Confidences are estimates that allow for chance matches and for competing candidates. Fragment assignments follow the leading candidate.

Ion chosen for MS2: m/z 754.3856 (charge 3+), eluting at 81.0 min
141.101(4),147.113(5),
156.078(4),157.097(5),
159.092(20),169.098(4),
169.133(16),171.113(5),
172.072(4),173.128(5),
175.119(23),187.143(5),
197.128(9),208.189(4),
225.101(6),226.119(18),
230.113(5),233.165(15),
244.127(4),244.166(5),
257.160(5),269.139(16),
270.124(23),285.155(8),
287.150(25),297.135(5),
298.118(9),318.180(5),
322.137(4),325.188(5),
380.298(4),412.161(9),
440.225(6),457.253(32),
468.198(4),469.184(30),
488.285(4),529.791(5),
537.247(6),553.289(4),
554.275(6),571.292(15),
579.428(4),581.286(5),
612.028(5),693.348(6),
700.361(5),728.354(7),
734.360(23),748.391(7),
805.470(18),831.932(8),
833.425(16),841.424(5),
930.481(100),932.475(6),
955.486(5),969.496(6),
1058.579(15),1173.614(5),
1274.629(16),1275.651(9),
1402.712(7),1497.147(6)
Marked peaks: 175.119 is y1, 457.253 is y4, 571.292 is y5, 734.360 is y6, 833.425 is y7, 930.481 is y8, 1058.579 is y9, 529.791 is y9++, 1173.614 is y10, 1402.712 is y12, 831.932 is y14++, 440.225 is y4-NH3, 554.275 is y5-NH3, 693.348 is y12-NH3++, 297.135 is b2-H2O, 298.118 is b2-NH3, 412.161 is b3-NH3, 468.198 is b4-H2O, 469.184 is b4-NH3, 581.286 is b5-H2O, 728.354 is b6-H2O, 841.424 is b7-H2O, 969.496 is b8-H2O, 287.150 is a2, 748.391 is p-H2O+++, 169.133 is int. PV-CO, 171.113 is int. GI, 172.072 is int. NG, 197.128 is int. PV, 230.113 is int. QT, 285.155 is int. NGI, 318.180 is int. GIF, 488.285 is int. KPVY, 159.092 is imm. W
Call: QWNGIFIQTDKPVYNPGQR
Reliability: secure
Theoretical neutral mass: 2260.1389 Da
Precursor mass error: -1.7 ppm
Matched intensity: 67%
Cleavages seen: 10 of 18
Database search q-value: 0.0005
Species: Equus caballus
Observed mass: 2260.135 Da
Order not shown by the fragments: Q1-I5, F6-I7, Q8-T9, P16-Q18

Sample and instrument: Taxonomy: Equus caballus. Proteins were cut into peptides with trypsin. Dissociation method: HCD.